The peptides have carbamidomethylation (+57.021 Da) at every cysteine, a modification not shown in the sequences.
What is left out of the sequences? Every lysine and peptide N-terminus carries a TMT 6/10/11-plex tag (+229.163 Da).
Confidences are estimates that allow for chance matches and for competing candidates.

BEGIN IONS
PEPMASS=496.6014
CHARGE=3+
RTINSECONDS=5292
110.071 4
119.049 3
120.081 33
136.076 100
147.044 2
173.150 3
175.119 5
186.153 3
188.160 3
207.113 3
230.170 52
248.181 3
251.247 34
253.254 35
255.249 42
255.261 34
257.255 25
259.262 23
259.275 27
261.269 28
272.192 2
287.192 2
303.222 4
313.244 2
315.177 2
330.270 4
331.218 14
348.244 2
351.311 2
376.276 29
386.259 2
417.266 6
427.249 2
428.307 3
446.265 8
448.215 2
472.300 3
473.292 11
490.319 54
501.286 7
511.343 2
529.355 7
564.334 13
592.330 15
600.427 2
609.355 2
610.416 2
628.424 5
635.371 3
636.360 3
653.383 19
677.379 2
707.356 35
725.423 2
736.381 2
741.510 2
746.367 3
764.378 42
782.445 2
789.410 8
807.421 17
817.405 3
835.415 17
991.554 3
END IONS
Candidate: TNFDGAYNK (confidence 0.99)
Modified residues: only the fixed ones
Elemental formula: C61[13C]8H104N14[15N]2O20
Calculated monoisotopic mass: 1486.7822 Da
Matched intensity: 57%
Bonds covered: 7 of 8
Precursor neutral mass: 1486.782 Da
Order taken from the database: N2-F3
Peak assignments:
- 120.081: imm(F)
- 136.076: imm(Y)
- 230.170: whole tag
- 303.222: a1
- 331.218: b1
- 376.276: y1
- 417.266: a2
- 427.249: b2-H2O
- 473.292: y2-NH3
- 490.319: y2
- 564.334: a3
- 592.330: b3
- 635.371: y3-H2O
- 636.360: y3-NH3
- 653.383: y3
- 707.356: b4
- 736.381: a5
- 746.367: b5-H2O
- 764.378: b5
- 807.421: a6
- 817.405: b6-H2O
- 835.415: b6

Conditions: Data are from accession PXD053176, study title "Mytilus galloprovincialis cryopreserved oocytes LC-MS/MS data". The sample derives from Mytilus galloprovincialis. Conditions of this sample: material: oocytes; multiplexed conditions: seawater control, DMSO 1.5 M, ethylene glycol 1.5 M, each cryoprotectant with flash freezing or monitored slow freezing; fraction: 5. Proteins were digested with trypsin. Instrument = LTQ Orbitrap Elite.